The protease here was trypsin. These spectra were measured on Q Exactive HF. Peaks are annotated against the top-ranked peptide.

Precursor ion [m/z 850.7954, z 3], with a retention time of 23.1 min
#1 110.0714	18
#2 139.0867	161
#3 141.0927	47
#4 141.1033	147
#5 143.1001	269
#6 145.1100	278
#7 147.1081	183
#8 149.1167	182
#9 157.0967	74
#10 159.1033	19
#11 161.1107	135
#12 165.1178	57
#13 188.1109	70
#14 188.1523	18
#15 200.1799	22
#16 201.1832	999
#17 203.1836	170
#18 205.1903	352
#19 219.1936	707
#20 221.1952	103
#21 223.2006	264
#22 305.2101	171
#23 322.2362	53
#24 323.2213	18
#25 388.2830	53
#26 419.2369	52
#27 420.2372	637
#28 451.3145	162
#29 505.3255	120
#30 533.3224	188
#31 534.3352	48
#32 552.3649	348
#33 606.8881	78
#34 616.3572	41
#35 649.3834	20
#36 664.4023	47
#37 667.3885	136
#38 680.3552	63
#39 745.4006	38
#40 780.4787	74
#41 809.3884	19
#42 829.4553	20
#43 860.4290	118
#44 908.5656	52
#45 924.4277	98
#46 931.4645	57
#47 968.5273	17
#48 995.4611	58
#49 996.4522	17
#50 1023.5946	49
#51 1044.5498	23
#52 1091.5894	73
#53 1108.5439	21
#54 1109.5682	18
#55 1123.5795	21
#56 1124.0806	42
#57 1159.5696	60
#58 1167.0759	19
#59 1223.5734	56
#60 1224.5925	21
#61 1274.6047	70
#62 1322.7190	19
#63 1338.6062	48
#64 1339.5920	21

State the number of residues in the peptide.
A total of 14 residues.

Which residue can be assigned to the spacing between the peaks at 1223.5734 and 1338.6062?
The observed gap, 115.0328, agrees with the residue mass of aspartate (D), 115.0269.

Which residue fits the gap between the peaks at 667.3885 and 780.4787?
Between the peaks lies a gap of 113.0902, matching leucine or isoleucine (L/I), for which the residue mass is 113.0841.

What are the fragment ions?
451.3145 y1; 552.3649 y2; 667.3885 y3; 780.4787 y4; 606.8881 y5++; 664.4023 y6++; 420.2372 b1; 533.3224 b2; 680.3552 b3; 809.3884 b4; 924.4277 b5; 995.4611 b6; 1108.5439 b7; 1223.5734 b8; 1338.6062 b9; 649.3834 y3-H2O; 616.3572 b3-CH4SO; 745.4006 b4-CH4SO; 860.4290 b5-CH4SO; 931.4645 b6-CH4SO; 1044.5498 b7-CH4SO; 1159.5696 b8-CH4SO; 1274.6047 b9-CH4SO; 505.3255 a2; 829.4553 precursor-CH4SO+++; 305.2101 cleaved tag

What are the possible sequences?
[iTRAQ8plex]-DIM[Oxidation]EDAIDDK[iTRAQ8plex]LDTK[iTRAQ8plex] (99%)

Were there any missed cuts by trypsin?
Total missed: 1 (after K10).